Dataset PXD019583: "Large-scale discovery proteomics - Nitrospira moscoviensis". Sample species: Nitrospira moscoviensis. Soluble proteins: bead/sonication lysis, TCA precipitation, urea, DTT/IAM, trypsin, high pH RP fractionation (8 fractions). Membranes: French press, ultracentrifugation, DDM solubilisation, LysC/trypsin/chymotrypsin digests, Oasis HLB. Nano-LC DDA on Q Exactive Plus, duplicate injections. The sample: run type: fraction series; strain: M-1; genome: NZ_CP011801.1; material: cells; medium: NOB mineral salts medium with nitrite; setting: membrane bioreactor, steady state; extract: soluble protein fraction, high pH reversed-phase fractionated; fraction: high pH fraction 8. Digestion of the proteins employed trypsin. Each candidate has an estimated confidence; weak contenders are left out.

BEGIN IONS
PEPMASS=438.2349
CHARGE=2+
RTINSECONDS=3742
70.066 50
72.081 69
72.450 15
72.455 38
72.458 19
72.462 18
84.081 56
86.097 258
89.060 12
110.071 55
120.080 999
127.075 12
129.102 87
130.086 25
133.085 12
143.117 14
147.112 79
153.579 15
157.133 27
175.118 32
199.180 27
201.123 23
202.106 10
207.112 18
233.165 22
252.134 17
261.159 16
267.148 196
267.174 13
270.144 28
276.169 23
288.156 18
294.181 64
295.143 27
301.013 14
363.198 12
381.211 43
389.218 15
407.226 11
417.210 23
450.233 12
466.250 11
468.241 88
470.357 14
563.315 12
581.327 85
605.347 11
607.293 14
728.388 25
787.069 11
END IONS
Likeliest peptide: FFLSSFK (99%)
Modifications: none
Chemical formula: C45H62N8O10
Monoisotopic mass: 874.4589 Da
Error: -4.2 ppm
Intensity explained: 79%
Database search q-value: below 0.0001
Measured neutral mass: 874.455 Da
Order not fixed by the main ion series: none
Fragment ions: K-NH3 immonium at 84.081 | L/I immonium at 86.097 | F immonium at 120.080 | y1-H2O at 129.102 | y1-NH3 at 130.086 | y1 at 147.112 | int(LS) at 201.123 | int(FL-CO) at 233.165 | int(FL) at 261.159 | a2 at 267.148 | int(LSS-H2O) at 270.144 | y2-H2O at 276.169 | int(LSS) at 288.156 | y2 at 294.181 | b2 at 295.143 | y3-H2O at 363.198 | y3 at 381.211 | y4-H2O at 450.233 | y4 at 468.241 | y5-H2O at 563.315 | y5 at 581.327 | y6 at 728.388